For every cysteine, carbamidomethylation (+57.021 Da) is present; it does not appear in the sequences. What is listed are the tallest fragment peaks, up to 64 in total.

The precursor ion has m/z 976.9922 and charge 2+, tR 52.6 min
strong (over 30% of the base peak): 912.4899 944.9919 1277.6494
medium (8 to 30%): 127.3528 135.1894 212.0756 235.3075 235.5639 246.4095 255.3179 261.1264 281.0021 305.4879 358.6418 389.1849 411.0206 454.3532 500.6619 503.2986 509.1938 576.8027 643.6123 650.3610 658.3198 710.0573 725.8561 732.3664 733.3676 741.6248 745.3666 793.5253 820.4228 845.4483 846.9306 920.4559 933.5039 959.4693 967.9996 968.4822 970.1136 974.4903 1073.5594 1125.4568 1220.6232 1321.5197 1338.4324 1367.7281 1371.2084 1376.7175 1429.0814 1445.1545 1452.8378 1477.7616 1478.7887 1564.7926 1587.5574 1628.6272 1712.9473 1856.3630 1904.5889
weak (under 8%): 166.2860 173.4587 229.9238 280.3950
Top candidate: LM[Oxidation]GASTVGFVEINDNNKK (very strong, 99%)
Mods: oxidation on M2 | Theoretical neutral mass: 1951.9673 Da | Share of listed intensity explained: 48% | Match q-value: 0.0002 | Neutral mass: 1951.970 Da
What each peak is: {"944.9919": "precursor-CH4SO(2+)", "1277.6494": "y11", "1220.6232": "y10", "968.4822": "precursor-NH3(2+)", "974.4903": "y8", "845.4483": "y7", "846.9306": "y16(2+)", "1073.5594": "y9", "1376.7175": "y12", "1477.7616": "y13", "732.3664": "y6", "503.2986": "y4", "389.1849": "b4", "261.1264": "b2", "658.3198": "b7-H2O", "1564.7926": "y14", "920.4559": "y17(2+)"}

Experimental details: Taxon: Dehalococcoides mccartyi CBDB1. Urea lysis with freeze/thaw and sonication, DTT/IAA, trypsin digestion, C18 desalting; acetyl-lysine peptides enriched with PTMScan antibody beads; nanoLC C18 100 min gradient, Orbitrap Fusion or Q Exactive HF, HCD data-dependent acquisition. Sample conditions: strain: CBDB1; material: cells; medium: carbonate-buffered synthetic medium with acetate, hydrogen and 1,2,3-trichlorobenzene. Digest: trypsin.